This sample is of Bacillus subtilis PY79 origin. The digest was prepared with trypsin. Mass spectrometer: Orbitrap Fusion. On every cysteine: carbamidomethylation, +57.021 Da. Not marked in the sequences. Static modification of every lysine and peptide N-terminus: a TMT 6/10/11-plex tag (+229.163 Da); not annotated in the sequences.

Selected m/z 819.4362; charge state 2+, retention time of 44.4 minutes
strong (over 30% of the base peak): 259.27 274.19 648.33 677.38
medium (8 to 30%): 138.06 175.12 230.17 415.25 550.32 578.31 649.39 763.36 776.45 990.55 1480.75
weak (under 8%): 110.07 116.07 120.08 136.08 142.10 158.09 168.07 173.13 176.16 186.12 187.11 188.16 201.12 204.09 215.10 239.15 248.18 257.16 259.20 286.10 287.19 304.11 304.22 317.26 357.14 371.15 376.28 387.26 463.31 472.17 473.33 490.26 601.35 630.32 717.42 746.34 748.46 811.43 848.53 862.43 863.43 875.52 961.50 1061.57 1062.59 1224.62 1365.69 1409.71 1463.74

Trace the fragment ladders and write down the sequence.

The neutral mass of the precursor (m/z 819.4362, 2+) is 1636.858 Da.

y series read C-terminus first; origin at water plus a proton (19.018):
y1 175.12: +156.10 = R
y2 274.19: +99.07 = V
y4 490.26: +216.07 = possibly D + T, or E + S
y6 648.33: +158.07 = possibly A + S, or G + T
y7 763.36: +115.03 = a gap consistent with D
y8 862.43: +99.07 = V
y9 961.50: +99.07 = V
Gap between the last y ion and the whole peptide (MH+): 676.37 = a gap that this step does not resolve

b series, N-terminal end first, starting from the mass of a proton (1.007):
b1 287.19: +286.18 = G with the terminal +229.16
b2 415.25: +128.06 = Q
b3 578.31: +163.06 = Y
b4 677.38: +99.07 = V
b5 776.45: +99.07 = V
b6 875.52: +99.07 = V
b7 990.55: +115.03 = a gap consistent with D

The steps fix GQYVVV{115.03}{158.07}{216.07}VR, where a mass stands for residues that they leave open.

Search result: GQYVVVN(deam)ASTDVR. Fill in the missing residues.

N(deam) accounts for the 115.03 gap (calc. 115.027).
AS accounts for the 158.07 gap (calc. 158.069).
TD accounts for the 216.07 gap (calc. 216.075).
The peptide's calculated mass is 1636.862 Da.

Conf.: high, 99%
Labelled peaks: 175.12 y1 | 274.19 y2 | 490.26 y4 | 648.33 y6 | 763.36 y7 | 862.43 y8 | 961.50 y9 | 287.19 b1 | 415.25 b2 | 578.31 b3 | 677.38 b4 | 776.45 b5 | 875.52 b6 | 990.55 b7 | 158.09 y1-NH3 | 257.16 y2-NH3 | 630.32 y6-H2O | 746.34 y7-NH3 | 259.20 a1 | 387.26 a2 | 550.32 a3 | 649.39 a4 | 748.46 a5 | 187.11 internal VN(deam)-CO | 215.10 internal VN(deam) | 286.10 internal STD-H2O | 304.11 internal STD | 136.08 immonium Y | 230.17 cleaved tag